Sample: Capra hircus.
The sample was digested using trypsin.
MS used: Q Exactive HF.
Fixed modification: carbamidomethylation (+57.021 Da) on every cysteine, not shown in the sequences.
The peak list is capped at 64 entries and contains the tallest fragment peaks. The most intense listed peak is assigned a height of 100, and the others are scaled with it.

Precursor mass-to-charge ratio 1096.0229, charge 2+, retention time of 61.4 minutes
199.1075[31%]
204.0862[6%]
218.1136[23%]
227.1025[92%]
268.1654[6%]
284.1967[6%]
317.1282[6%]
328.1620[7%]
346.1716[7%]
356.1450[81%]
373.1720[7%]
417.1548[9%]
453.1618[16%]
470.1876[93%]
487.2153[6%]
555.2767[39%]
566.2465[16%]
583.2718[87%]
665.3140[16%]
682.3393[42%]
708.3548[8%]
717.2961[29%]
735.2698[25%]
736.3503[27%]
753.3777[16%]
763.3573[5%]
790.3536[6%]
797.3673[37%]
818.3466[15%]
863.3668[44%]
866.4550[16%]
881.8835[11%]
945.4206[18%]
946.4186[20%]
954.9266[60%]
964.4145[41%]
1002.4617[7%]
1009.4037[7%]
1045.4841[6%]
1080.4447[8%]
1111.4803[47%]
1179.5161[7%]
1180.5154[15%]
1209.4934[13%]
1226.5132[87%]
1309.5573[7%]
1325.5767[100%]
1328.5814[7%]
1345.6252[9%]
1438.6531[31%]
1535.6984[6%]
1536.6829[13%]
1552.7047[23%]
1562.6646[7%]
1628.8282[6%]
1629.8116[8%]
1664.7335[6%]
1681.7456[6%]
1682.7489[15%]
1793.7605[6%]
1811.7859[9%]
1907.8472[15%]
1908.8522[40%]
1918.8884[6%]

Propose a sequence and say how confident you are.
LGIPEENIVDFTKGDGCQAQ
Match confidence: very strong, 99%

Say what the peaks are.
218.1136 y2+ | 268.1654 internal GIP | 284.1967 b3+ | 328.1620 y3-H2O+ | 346.1716 y3+ | 356.1450 internal PEE | 417.1548 internal GCQA | 470.1876 internal PEEN | 583.2718 internal PEENI | 682.3393 internal PEENIV | 735.2698 y7+ | 736.3503 b7-NH3+ | 753.3777 b7+ | 863.3668 y8+ | 866.4550 b8+ | 945.4206 y17-H2O++ | 964.4145 y9+ | 1002.4617 y18-NH3++ | 1111.4803 y10+ | 1209.4934 y11-NH3+ | 1226.5132 y11+ | 1325.5767 y12+ | 1438.6531 y13+ | 1552.7047 y14+ | 1628.8282 b15+ | 1664.7335 y15-NH3+ | 1681.7456 y15+ | 1793.7605 y16-NH3+ | 1907.8472 y17+

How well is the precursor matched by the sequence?
Computed m/z 1096.0204, giving +2.3 ppm error.